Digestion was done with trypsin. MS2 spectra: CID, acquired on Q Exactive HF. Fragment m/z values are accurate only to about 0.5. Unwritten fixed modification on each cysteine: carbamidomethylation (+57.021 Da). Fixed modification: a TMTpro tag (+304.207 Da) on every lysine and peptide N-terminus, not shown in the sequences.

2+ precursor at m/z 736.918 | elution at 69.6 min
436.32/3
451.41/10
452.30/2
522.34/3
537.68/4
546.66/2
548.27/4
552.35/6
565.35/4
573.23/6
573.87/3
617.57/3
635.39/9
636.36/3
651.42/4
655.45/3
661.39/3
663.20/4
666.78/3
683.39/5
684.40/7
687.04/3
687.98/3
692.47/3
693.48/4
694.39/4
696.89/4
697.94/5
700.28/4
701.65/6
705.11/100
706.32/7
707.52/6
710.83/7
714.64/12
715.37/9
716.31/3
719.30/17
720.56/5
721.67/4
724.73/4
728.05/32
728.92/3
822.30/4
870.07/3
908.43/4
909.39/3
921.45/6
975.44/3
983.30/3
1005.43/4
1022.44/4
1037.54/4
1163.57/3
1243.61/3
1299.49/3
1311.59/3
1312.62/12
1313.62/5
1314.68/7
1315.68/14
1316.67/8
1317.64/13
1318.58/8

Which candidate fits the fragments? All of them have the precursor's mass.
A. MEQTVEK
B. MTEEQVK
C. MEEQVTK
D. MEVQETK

Candidate C. The b and y ions that match come to 7 for A, 6 for B, 11 for C and 8 for D.

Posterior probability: 98%
Assigned peaks:
precursor-18(2+)	728.05
y1	451.41
y2	552.35
b5	921.45
b2	565.35
y6	1037.54
b4	822.30
b6	1022.44
y5	908.43
y3	651.42
b6-17	1005.43
b1	436.32
y5 M+1	909.39
y1 M+1	452.30